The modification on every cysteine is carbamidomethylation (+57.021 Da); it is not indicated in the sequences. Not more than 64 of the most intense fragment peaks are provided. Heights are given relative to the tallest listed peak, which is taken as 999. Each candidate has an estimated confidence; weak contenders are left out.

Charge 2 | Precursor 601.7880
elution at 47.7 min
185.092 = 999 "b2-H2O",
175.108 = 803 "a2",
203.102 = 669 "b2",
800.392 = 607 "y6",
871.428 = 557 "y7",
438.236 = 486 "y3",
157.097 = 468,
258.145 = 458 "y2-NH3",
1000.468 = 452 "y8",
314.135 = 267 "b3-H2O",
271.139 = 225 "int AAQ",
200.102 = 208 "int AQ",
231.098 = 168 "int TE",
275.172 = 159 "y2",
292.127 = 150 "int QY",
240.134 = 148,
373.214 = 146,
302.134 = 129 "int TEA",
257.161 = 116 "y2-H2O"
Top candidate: TTEAAQYYQK
Match probability: 99%
Elemental formula: C53H79N13O19; Residues whose order the peaks leave open: A5-Y7, Q9-K10

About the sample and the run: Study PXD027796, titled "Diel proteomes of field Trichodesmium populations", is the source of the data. Recorded for this sample: organism: Trichodesmium; material: colonies of mixed morphology; setting: open ocean surface, subtropical Atlantic; extract: SDS protein extract, tryptic digest. Digestion enzyme: trypsin. MS/MS acquired on Q Exactive HF.